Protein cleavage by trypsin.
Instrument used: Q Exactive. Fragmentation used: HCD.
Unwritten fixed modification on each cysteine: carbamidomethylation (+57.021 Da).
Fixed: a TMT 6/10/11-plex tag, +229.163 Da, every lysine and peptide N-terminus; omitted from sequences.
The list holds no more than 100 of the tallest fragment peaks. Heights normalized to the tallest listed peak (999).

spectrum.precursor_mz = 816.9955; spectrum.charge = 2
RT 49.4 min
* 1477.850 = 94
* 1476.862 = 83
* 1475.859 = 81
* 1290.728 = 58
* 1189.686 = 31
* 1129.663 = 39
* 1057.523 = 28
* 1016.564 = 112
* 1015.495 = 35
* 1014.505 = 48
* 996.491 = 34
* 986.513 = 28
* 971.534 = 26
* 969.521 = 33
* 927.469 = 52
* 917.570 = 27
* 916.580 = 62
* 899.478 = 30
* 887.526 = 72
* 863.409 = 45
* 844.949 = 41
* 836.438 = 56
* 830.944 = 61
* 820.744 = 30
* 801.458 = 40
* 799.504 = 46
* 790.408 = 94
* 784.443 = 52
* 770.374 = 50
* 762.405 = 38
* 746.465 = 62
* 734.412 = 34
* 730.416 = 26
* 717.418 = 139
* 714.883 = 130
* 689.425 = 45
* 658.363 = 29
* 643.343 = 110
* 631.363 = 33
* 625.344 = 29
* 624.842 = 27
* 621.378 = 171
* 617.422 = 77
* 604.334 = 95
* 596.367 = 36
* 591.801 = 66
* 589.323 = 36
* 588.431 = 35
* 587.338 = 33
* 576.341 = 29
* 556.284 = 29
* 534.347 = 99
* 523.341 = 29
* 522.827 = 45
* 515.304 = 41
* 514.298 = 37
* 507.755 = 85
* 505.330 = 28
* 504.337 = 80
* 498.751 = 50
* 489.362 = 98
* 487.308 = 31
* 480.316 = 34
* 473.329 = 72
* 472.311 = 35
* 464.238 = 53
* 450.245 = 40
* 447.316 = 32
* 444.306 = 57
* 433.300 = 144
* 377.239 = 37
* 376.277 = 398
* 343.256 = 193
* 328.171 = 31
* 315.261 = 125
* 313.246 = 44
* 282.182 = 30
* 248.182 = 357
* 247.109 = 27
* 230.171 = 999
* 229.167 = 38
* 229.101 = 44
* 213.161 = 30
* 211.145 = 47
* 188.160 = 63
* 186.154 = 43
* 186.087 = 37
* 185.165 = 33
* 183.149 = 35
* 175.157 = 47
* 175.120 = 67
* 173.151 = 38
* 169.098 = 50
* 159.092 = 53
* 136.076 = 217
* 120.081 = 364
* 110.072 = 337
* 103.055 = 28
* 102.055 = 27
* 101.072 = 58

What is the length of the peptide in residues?
Peptide length = 10 residues.

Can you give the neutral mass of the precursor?
With 1.00728 as the proton mass, (m/z − 1.00728) × 2 = 1631.976 Da.

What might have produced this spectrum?
LTCLVAELQK
ID confidence: 99%

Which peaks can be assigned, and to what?
y1	376.277
y2	504.337
y3	617.422
y4	746.465
y6	916.580
y8	1189.686
y9	1290.728
b1	343.256
b2	444.306
b3	604.334
b4	717.418
b6	887.526
b7	1016.564
b8	1129.663
y2-NH3	487.308
a1	315.261
a3	576.341
a4	689.425
immonium Q	101.072
immonium E	102.055
tag ion	230.171

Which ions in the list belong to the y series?
y1, y2, y3, y4, y6, y8 and y9.

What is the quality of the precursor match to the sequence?
The theoretical m/z is 816.9916, which gives an error of +4.8 ppm.

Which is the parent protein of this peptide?
FYVE and coiled-coil domain-containing protein 1 (FYCO1, Q9BQS8), residues 291 to 300.